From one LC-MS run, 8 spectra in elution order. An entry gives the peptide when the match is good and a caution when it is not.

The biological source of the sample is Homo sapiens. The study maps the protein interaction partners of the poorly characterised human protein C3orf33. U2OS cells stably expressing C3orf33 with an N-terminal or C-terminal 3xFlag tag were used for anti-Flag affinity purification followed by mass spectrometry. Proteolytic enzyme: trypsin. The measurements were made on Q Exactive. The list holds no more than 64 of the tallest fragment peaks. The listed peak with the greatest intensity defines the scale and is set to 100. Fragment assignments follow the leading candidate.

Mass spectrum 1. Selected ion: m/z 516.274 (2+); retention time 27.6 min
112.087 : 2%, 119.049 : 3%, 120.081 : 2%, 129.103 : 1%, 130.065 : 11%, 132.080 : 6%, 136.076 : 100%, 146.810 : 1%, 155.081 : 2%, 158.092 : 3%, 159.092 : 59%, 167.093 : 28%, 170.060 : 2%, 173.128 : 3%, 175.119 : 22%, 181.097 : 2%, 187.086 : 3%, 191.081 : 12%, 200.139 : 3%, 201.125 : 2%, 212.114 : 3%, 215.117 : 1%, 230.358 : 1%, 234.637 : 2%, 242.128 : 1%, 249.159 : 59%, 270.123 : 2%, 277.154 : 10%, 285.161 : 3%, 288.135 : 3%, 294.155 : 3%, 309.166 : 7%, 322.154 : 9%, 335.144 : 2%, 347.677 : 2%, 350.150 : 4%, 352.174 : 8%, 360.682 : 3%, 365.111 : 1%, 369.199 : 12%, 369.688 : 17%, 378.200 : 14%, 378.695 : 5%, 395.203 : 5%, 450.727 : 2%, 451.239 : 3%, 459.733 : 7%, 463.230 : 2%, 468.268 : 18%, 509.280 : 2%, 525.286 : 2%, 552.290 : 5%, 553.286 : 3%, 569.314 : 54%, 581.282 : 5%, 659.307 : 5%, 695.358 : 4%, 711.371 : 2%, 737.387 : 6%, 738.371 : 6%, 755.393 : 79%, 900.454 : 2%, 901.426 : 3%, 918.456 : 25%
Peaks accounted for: Imm-R-NH3 (112.087); Imm-Y (136.076); y(1)-NH3 (158.092); Imm-W (159.092); TV-CO internal (173.128); y(1) (175.119); TV internal (201.125); a(2) (249.159); WT-H2O internal (270.123); b(2) (277.154); y(4)^2 (285.161); WT internal (288.135); VH(cam) internal (294.155); YW-CO internal (322.154); YW internal (350.150); y(2)-NH3 (352.174); y(2) (369.199); y(5)-NH3^2 (369.688); y(5)^2 (378.200); TVH(cam) internal (395.203); y(6)-H2O^2 (450.727); y(3)-NH3 (451.239); y(6)^2 (459.733); b(3) (463.230); y(3) (468.268); y(4)-NH3 (552.290); y(4) (569.314); WTVH(cam) internal (581.282); y(5)-H2O (737.387); y(5)-NH3 (738.371); y(5) (755.393); y(6)-H2O (900.454); y(6)-NH3 (901.426); y(6) (918.456)
Likeliest peptide: IYWTVH(cam)R [fair]

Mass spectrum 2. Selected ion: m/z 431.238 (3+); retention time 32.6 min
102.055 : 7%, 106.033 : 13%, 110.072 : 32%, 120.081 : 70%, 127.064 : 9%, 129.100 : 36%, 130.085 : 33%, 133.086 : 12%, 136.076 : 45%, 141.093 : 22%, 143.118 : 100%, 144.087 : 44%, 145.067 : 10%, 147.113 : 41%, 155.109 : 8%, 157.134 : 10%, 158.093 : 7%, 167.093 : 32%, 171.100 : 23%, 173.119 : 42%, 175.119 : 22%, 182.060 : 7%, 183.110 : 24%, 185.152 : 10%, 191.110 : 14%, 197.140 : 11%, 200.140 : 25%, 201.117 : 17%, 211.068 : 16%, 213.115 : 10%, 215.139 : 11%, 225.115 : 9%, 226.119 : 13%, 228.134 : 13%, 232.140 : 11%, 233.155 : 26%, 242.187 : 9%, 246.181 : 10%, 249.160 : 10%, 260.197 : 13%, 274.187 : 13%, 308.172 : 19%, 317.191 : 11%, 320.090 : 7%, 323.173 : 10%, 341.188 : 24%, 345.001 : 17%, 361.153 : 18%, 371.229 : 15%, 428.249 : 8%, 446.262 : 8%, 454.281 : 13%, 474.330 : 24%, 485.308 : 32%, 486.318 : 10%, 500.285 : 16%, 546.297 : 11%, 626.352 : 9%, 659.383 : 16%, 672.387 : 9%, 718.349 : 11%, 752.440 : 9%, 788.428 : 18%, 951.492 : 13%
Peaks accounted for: Imm-E (102.055); Imm-Y (136.076); y(1)-NH3 (158.093); y(1) (175.119); a(2) (200.140); b(2) (228.134); y(2) (232.140); y(4) (546.297); y(5) (659.383); y(6) (788.428); y(7) (951.492)
Likeliest peptide: LNLYELKE(cam)GR [speculative]; LNLYELK(cam)EGR [speculative]

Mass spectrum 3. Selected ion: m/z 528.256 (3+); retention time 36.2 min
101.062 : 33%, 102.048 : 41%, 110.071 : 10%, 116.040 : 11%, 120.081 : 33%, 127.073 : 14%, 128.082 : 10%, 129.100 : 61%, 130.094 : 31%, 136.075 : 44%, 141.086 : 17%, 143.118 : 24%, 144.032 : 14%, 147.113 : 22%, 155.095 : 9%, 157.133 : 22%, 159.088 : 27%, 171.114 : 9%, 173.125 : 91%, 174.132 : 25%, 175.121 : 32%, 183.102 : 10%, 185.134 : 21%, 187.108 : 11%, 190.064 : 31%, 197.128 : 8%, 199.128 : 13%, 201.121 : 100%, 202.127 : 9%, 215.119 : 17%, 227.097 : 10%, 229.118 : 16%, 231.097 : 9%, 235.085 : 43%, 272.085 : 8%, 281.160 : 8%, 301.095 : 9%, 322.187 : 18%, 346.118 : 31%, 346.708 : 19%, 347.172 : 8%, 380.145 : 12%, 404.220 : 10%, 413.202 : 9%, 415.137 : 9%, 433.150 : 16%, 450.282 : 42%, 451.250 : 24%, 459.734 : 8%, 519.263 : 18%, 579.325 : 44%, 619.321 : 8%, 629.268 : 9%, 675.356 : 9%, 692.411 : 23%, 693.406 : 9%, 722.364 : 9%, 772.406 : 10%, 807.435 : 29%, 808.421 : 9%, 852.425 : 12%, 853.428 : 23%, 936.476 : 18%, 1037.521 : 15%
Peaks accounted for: Imm-F (120.081); y(1) (147.113); a(1) (190.064); y(4)-H2O^2 (281.160); b(2) (346.118); y(5)^2 (346.708); y(6)^2 (404.220); b(3)-H2O (415.137); b(3) (433.150); y(3) (450.282); y(7)-H2O^2 (459.734); y(8)^2 (519.263); y(4) (579.325); y(10)^2 (619.321); b(5)-H2O (629.268); y(5) (692.411); y(6) (807.435); y(7) (936.476); y(8) (1037.521)
Likeliest peptide: (cam)-C(cam)QSLTEDLEFRK [fair]

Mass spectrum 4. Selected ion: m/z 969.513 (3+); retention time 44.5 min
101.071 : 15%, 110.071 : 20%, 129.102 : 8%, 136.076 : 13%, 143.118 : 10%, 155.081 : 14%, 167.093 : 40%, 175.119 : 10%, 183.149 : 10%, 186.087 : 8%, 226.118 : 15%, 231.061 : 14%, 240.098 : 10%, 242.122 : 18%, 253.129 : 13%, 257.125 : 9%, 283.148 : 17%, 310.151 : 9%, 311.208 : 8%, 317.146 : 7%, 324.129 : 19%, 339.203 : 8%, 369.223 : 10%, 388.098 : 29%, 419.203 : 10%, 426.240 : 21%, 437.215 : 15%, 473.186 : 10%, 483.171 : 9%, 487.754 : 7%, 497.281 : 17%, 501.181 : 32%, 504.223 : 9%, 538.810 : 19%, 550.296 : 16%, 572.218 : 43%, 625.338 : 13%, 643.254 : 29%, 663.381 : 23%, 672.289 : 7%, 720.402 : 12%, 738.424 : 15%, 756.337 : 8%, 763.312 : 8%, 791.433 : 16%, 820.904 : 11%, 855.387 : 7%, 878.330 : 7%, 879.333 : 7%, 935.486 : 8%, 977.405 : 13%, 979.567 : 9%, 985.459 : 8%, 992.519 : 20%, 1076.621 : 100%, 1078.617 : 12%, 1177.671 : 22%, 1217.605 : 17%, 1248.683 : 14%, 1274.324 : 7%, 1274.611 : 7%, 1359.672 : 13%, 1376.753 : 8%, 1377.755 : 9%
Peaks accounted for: Imm-Q (101.071); Imm-H (110.071); GP internal (155.081); a(1) (167.093); y(1) (175.119); GQ internal (186.087); PGA internal (226.118); QQ internal (257.125); b(2) (324.129); PGAL internal (339.203); y(3) (369.223); b(3)-H2O (419.203); y(4) (426.240); b(3) (437.215); b(10)-H2O^2 (487.754); y(5) (497.281); y(11)^2 (538.810); b(4) (550.296); y(6) (625.338); b(5) (663.381); b(6) (720.402); y(7) (738.424); b(7) (791.433); b(17)-H2O^2 (820.904); b(9) (935.486); y(10) (979.567); b(10) (992.519); y(11) (1076.621); y(12) (1177.671); b(13) (1217.605); y(13) (1248.683); y(14) (1376.753); y(14) 13C (1377.755)
Likeliest peptide: (cam)-HELLLGAGSGPGAGQQQATPGALLQAGPPR [tentative]; H(cam)ELLLGAGSGPGAGQQQATPGALLQAGPPR [speculative]; HE(cam)LLLGAGSGPGAGQQQATPGALLQAGPPR [speculative]

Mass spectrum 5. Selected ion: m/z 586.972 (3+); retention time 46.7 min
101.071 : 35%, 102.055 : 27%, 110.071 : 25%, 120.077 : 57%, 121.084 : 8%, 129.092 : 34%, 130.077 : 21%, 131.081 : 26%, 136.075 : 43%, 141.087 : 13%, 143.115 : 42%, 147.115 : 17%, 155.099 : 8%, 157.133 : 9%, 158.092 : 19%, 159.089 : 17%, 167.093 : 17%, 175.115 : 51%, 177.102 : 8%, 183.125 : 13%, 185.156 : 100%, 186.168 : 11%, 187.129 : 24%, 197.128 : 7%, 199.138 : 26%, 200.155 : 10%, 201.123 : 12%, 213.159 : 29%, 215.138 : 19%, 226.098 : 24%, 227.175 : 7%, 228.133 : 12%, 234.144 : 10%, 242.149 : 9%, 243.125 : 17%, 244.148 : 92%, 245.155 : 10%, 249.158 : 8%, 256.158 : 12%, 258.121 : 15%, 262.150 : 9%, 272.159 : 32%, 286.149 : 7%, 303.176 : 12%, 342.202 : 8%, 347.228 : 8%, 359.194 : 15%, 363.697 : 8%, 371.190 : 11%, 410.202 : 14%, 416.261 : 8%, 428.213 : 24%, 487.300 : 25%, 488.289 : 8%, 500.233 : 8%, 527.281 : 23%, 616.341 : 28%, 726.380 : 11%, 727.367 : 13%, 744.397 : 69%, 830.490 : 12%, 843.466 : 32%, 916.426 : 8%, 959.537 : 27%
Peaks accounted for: Imm-Q (101.071); Imm-E (102.055); a(1) (131.081); y(1)-NH3 (158.092); b(2) (272.159); y(2)-NH3 (286.149); y(2) (303.176); b(3) (359.194); y(6)-H2O^2 (363.697); y(3) (416.261); b(4)-H2O (428.213); y(4) (487.300); b(5)-H2O (527.281); y(5) (616.341); y(6)-H2O (726.380); y(6)-NH3 (727.367); y(6) (744.397); y(7) (843.466); b(8) (916.426)
Likeliest peptide: (cam)-TLSSVQNEVQEALQR [speculative]

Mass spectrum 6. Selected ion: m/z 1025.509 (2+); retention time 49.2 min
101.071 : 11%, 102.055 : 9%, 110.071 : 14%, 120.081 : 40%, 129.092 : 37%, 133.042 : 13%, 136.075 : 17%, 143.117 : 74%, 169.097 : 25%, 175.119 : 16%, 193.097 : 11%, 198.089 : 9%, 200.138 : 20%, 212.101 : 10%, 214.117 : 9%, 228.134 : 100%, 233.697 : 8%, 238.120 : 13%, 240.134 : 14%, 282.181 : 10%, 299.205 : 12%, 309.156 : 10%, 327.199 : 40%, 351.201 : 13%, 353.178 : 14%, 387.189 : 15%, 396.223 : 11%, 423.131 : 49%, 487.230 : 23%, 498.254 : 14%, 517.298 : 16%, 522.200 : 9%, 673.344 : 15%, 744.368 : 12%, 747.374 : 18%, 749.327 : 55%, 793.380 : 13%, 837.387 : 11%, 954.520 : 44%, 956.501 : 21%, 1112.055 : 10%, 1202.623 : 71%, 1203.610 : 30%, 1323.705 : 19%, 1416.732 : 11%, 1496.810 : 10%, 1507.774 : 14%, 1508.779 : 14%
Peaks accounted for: Imm-Q (101.071); Imm-E (102.055); Imm-F (120.081); Imm-C(cam) (133.042); a(1) (143.117); a(2) (200.138); b(2) (228.134); a(3) (299.205); b(3) (327.199); y(3)-NH3 (387.189); C(cam)FD internal (423.131); b(4) (487.230); y(4) (517.298); VC(cam)FD internal (522.200); y(6) (747.374); b(6) (749.327); y(11) (1202.623); y(13) (1416.732)
Likeliest peptide: (cam)-LGVC(cam)FDVPTASVTEIQEK [tentative]

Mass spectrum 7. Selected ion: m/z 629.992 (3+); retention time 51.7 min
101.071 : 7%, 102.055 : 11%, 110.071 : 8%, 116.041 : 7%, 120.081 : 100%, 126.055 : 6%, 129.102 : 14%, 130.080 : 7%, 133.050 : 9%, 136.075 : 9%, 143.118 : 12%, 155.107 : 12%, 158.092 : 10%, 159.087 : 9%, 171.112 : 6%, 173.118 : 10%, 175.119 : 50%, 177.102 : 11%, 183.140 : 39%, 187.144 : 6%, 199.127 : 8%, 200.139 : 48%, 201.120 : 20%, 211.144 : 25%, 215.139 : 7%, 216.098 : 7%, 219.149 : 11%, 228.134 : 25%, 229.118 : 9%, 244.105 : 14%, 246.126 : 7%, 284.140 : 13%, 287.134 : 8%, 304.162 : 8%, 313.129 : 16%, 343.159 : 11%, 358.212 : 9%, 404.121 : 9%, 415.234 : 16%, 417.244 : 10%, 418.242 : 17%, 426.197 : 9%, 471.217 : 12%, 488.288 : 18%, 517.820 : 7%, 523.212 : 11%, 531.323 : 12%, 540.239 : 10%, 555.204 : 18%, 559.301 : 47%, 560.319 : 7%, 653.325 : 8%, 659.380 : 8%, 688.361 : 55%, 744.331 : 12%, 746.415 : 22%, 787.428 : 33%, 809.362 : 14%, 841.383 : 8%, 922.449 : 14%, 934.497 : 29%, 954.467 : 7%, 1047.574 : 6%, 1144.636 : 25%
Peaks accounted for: Imm-Q (101.071); Imm-E (102.055); Imm-F (120.081); y(1)-NH3 (158.092); y(1) (175.119); a(2) (200.139); IP internal (211.144); b(2) (228.134); ID internal (229.118); y(2)-NH3 (287.134); y(2) (304.162); b(3) (343.159); PLF internal (358.212); DQC(cam) internal (404.121); y(3) (417.244); b(4) (471.217); y(4) (488.288); y(6) (688.361); b(6) (744.331); y(7) (787.428); b(7) (841.383); y(8) (934.497); b(8) (954.467); y(9) (1047.574); y(10) (1144.636)
Likeliest peptide: (cam)-GIDQC(cam)IPLFVEAALER [fair]

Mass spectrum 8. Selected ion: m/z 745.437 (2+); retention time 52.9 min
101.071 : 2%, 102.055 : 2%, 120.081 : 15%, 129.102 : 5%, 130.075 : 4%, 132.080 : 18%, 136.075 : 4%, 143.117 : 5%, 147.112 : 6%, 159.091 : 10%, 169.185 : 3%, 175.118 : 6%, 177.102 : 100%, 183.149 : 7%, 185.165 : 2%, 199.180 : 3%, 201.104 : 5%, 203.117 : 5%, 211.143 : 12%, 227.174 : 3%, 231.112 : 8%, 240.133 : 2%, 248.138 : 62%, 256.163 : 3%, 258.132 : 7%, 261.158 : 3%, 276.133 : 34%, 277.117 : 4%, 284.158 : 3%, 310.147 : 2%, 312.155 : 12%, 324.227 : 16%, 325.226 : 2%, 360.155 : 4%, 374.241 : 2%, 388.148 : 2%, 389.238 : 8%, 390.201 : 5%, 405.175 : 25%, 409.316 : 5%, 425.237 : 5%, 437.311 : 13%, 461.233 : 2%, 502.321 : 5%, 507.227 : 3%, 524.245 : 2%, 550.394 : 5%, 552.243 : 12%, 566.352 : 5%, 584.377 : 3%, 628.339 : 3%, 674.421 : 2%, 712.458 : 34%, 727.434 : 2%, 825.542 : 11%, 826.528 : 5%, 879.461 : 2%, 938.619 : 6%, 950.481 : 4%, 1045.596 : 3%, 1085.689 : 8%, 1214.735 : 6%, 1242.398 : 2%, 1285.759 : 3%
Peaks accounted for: Imm-E (102.055); Imm-F (120.081); y(1)-H2O (129.102); y(1) (147.112); a(1) (177.102); LP-CO internal (183.149); LL-CO internal (199.180); LP internal (211.143); LL internal (227.174); a(2) (248.138); FL internal (261.158); b(2) (276.133); EF internal (277.117); LLP internal (324.227); FLL internal (374.241); y(3) (389.238); EFL internal (390.201); b(3) (405.175); LLPL internal (437.311); y(4) (502.321); a(4) (524.245); b(4) (552.243); PLLIE internal (566.352); y(6) (712.458); y(7) (825.542); y(8) (938.619); y(9) (1085.689); y(11) (1285.759)
Likeliest peptide: (cam)-FAEFLLPLLIEK [good]